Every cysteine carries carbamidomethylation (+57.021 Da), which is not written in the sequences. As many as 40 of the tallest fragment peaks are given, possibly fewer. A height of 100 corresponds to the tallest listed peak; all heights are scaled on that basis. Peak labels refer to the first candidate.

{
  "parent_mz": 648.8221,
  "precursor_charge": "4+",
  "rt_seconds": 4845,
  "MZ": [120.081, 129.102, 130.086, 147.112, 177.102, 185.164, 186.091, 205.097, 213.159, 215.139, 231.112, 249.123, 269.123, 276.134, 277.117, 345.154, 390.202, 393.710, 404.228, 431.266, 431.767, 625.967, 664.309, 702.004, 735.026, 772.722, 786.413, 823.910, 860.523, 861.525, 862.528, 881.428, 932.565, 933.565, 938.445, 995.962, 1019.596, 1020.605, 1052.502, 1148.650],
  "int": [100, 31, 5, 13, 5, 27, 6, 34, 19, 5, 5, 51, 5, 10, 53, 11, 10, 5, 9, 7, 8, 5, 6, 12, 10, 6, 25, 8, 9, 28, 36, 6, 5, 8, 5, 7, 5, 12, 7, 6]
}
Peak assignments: {"120.081": "F immonium", "129.102": "y1-H2O", "130.086": "y1-NH3", "147.112": "y1", "185.164": "internal IV-CO", "213.159": "internal IV", "249.123": "a2", "277.117": "b2", "390.202": "b3", "393.710": "y7 2+", "404.228": "y3", "625.967": "y17 3+", "664.309": "y18 3+", "702.004": "y19 3+", "735.026": "y20 3+", "772.722": "y21 3+", "786.413": "y7", "823.910": "y15 2+", "881.428": "y16 2+", "938.445": "y17 2+", "995.962": "y18 2+", "1052.502": "y19 2+"}
Peptide call: FEIVLDNN(deam)GKDM(ox)DAVKPVADWAK [0.85]
PTMs: deamidation on N8 and oxidation on M12; Calculated monoisotopic mass: 2591.2578 Da; Matched intensity: 67%; Precursor neutral mass: 2591.259 Da

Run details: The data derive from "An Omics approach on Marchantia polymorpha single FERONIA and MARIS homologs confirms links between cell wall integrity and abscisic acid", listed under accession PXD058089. The sample under study is from Marchantia polymorpha. Sample details: run type: fraction series; material: thallus with rhizoids; pooled conditions: Tak-1, Tak-2, Mpfer-1, Mpmri-1; extract: strong cation exchange fractionation; fraction: SCX fraction 7. Peptides were generated by digestion with trypsin. Fragmentation: HCD; instrument: Q Exactive Plus.